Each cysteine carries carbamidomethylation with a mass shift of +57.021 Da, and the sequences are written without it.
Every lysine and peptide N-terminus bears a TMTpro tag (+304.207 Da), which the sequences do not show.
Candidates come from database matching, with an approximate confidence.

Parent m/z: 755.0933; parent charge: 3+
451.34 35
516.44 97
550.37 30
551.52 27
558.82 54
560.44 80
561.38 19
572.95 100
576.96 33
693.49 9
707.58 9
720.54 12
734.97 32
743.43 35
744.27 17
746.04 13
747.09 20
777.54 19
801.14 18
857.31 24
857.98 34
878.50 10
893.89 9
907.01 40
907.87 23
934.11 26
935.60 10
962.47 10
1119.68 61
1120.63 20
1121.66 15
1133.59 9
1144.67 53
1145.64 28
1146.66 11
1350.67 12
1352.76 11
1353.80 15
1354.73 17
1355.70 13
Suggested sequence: AFAHDAGGLPSGTGGLVK [secure]
Formula: C89[13C]14H165N23[15N]4O29; Mass error: -1.6 ppm; Bonds covered: 9 of 17; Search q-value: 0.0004; Neutral mass: 2262.258 Da; Order taken from the database: A1-G8, P10-S11
Annotation: 451.34 y1 | 516.44 b8^2+ | 550.37 y2 | 560.44 y9^2+ | 572.95 b9^2+ | 693.49 b12^2+ | 720.54 y4 | 734.97 b13-H2O^2+ | 777.54 y5 | 801.14 b15^2+ | 857.31 b16^2+ | 878.50 y6 | 907.01 b17^2+ | 935.60 y7 | 1119.68 y9 | 1120.63 y9 iso1 | 1144.67 b9 | 1145.64 b9 iso1

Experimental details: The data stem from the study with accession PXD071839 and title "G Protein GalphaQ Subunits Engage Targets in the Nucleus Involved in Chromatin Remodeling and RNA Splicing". The sample was obtained from Homo sapiens. Experimental condition: strain: HEK293A; material: cells; extract: streptavidin pulldown of biotinylated proteins; multiplexed conditions: Galphaq(Q209L)-TurboID, Galphaq(wild type)-TurboID, TurboID-CaaX control. Proteolysis was carried out with trypsin. Instrument and fragmentation method: Orbitrap Fusion, CID. MS2 resolution: low (0.5 m/z tolerance).